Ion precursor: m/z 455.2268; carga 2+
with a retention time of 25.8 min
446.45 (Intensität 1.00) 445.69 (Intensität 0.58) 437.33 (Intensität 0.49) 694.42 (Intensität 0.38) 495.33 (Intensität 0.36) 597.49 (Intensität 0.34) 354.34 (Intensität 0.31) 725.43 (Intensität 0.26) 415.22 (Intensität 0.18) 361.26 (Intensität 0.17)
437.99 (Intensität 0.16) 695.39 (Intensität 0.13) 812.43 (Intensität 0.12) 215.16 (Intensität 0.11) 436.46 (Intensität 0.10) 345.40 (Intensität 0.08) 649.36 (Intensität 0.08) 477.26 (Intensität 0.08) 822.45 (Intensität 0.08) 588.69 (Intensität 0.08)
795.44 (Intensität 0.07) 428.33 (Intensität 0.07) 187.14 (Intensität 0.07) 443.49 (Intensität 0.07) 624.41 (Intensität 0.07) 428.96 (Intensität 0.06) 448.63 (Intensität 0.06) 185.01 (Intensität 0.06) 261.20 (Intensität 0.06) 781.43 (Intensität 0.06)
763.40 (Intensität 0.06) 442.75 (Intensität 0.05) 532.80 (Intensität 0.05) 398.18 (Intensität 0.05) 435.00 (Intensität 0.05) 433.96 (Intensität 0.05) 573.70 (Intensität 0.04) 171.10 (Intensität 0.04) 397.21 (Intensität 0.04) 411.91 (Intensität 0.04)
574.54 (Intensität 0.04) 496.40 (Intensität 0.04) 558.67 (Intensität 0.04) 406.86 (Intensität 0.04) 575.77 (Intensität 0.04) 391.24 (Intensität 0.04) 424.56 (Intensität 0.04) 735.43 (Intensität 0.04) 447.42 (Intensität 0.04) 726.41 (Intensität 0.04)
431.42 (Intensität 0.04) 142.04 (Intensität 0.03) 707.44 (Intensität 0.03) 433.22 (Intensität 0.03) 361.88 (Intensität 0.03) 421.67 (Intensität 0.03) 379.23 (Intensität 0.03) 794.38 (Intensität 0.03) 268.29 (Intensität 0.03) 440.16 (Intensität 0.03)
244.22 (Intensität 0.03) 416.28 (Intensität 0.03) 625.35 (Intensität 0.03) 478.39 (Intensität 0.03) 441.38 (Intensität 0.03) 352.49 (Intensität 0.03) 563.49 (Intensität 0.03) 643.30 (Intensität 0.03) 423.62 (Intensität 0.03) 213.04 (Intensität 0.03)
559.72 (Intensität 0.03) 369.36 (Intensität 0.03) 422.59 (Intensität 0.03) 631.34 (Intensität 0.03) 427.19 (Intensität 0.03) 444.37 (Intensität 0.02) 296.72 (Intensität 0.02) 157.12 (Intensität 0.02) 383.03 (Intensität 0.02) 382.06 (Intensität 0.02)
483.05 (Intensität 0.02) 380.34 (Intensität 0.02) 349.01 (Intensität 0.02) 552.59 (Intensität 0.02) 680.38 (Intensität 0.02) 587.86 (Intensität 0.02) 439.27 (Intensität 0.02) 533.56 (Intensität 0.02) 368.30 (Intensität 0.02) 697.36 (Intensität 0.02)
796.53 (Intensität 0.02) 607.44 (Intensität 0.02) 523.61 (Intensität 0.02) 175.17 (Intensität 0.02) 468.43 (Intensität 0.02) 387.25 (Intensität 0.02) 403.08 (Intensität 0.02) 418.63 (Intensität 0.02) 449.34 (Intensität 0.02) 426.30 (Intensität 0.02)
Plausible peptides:
* PSTEPHNK, confident, 99%
Chemical formula: C38H60N12O14
Calculated mass: 908.4352 Da
Error: +4.2 ppm
Explained intensity: 37%
Bond coverage: 6 of 7
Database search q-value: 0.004
Measured neutral mass: 908.439 Da
Assigned peaks: prec-H2O²⁺ (446.45), y4 (495.33), y6-H2O²⁺ (354.34), y6 (725.43), b4 (415.22), y7 (812.43), b6 (649.36), y7-NH3 (795.44), y5 (624.41), y2 (261.20), b7 (763.40), b4-H2O (397.21), y4+i (496.40), y6+i (726.41), y6-H2O (707.44), y7-H2O (794.38), y2-NH3 (244.22), b4+i (416.28), y5+i (625.35), b6-H2O (631.34), a2 (157.12), y7-NH3+i (796.53)

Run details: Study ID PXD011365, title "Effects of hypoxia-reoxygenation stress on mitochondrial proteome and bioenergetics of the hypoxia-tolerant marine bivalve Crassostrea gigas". This one is from Magallana gigas. Protease for the digest: trypsin. Fragmented by CID. Fragment m/z values are accurate only to about 0.5.